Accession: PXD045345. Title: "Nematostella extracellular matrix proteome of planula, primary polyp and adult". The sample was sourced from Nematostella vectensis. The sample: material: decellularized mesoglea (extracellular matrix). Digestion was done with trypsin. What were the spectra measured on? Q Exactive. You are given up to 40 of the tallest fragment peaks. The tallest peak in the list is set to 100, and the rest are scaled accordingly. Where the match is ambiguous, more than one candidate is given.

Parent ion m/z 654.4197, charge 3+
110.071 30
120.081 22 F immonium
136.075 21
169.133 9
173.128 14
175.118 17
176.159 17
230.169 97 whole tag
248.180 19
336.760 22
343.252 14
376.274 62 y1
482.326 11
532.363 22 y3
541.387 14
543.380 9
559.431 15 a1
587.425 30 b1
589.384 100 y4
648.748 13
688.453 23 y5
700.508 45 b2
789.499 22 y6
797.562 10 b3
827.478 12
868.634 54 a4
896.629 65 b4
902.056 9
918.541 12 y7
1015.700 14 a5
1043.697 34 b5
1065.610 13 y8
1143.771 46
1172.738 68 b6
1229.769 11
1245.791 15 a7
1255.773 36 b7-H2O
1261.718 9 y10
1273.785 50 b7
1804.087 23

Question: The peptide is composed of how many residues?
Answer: A total of 12 residues.

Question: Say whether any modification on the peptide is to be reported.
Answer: Yes, it carries a TMT 6/10/11-plex tag on the N-terminus, a TMT 6/10/11-plex tag on K1 and a TMT 6/10/11-plex tag on K12.

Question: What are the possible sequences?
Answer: (+229.16)-K(+229.16)LPVFETVGGVK(+229.16)
Match confidence: very strong, 99%

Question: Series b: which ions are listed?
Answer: b1, b2, b3, b4, b5, b6 and b7.

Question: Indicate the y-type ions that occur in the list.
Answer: y1, y3, y4, y5, y6, y7, y8 and y10.